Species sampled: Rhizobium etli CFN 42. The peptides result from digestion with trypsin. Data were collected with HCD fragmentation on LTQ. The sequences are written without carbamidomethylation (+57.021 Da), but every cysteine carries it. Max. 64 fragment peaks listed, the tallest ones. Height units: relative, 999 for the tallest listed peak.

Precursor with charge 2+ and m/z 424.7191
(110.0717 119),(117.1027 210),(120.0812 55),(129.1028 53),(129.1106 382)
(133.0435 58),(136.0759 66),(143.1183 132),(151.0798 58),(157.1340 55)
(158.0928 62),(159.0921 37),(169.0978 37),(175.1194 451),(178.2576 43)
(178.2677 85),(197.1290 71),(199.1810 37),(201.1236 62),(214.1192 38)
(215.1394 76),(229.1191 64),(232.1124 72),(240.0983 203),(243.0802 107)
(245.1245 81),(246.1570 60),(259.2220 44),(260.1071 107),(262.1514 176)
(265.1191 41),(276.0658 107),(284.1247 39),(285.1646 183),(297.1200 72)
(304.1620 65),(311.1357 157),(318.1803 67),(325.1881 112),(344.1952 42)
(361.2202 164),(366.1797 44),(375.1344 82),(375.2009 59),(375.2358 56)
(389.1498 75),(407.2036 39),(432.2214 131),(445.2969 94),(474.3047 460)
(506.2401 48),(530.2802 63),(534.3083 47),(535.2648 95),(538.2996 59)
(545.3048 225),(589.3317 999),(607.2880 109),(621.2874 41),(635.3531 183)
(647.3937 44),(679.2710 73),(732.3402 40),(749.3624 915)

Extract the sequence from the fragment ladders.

Precursor m/z 424.7191, charge 2+, neutral mass 847.424 Da.

y fragments, read from the C-terminus, starting with one water and one proton (19.018):
y1 175.1194: +156.1016 = R
y2 262.1514: +87.0320 = S
y3 361.2202: +99.0688 = V
y4 474.3047: +113.0845 = L/I
y5 589.3317: +115.0270 = D
y6 749.3624: +160.0307 = C(+57.02)
How far from the last y ion to MH+? 99.07 = V

Here is the b series, read from the N-terminus and starting from a proton (1.007):
b2 260.1071: +259.0998 = a gap that may be C(+57.02) + V, or M + Q (this step gives no order)
b3 375.1344: +115.0273 = D

It matches VCDLVSR, which is 847.422 Da by calculation. The steps do not tell L from I, so the letters chosen there are not shown by the ladders.

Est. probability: 0.99
Assigned peaks: 133.0435: C(cam) immonium | 158.0928: y1-NH3 | 175.1194: y1 | 201.1236: internal-DL-CO | 229.1191: internal-DL | 232.1124: a2 | 245.1245: y2-NH3 | 260.1071: b2 | 262.1514: y2 | 276.0658: internal-CD | 344.1952: y3-NH3 | 361.2202: y3 | 366.1797: y6-H2O(2+) | 375.1344: b3 | 389.1498: internal-CDL | 474.3047: y4 | 589.3317: y5 | 732.3402: y6-NH3 | 749.3624: y6